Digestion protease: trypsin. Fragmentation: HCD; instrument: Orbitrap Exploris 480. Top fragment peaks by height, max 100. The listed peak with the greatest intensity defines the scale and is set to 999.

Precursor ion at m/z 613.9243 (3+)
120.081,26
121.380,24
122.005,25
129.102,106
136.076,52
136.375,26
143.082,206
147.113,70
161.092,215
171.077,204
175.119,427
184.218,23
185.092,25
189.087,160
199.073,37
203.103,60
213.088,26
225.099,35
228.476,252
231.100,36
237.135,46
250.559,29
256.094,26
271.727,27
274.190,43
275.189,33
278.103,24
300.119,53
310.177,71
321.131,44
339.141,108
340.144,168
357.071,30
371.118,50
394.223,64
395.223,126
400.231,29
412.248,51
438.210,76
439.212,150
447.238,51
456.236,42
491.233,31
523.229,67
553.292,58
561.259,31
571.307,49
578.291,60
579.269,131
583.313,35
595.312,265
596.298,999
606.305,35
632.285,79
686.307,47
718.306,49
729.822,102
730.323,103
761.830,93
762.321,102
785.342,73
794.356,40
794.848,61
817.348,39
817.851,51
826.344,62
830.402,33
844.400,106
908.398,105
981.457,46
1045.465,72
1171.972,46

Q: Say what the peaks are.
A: 120.081 [immonium F]; 129.102 [y1-H2O+]; 136.076 [immonium Y]; 147.113 [y1+]; 161.092 [a2+]; 171.077 [b2-H2O+]; 189.087 [b2+]; 300.119 [b3-H2O+]; 310.177 [y2+]; 447.238 [y3+]; 491.233 [y8-CH4SO++]; 523.229 [y8++]; 632.285 [y10++]; 686.307 [y12-CH4SO++]; 718.306 [y12++]; 729.822 [y13-CH4SO++]; 730.323 [y13-CH4SO++ M+1]; 761.830 [y13++]; 817.348 [y14-H2O++]; 817.851 [y14-H2O++ M+1]; 826.344 [y14++]; 844.400 [y7-CH4SO+]; 908.398 [y7+]; 981.457 [y8-CH4SO+]; 1045.465 [y8+]

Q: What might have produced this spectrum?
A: STESGDAFHGEQM[Oxidation]HYK [very high]

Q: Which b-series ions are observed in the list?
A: b2.

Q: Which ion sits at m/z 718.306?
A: The peak at m/z 718.306 is assigned to y12++, which represents the last 12 residues (GDAFHGEQMHYK), charge 2+.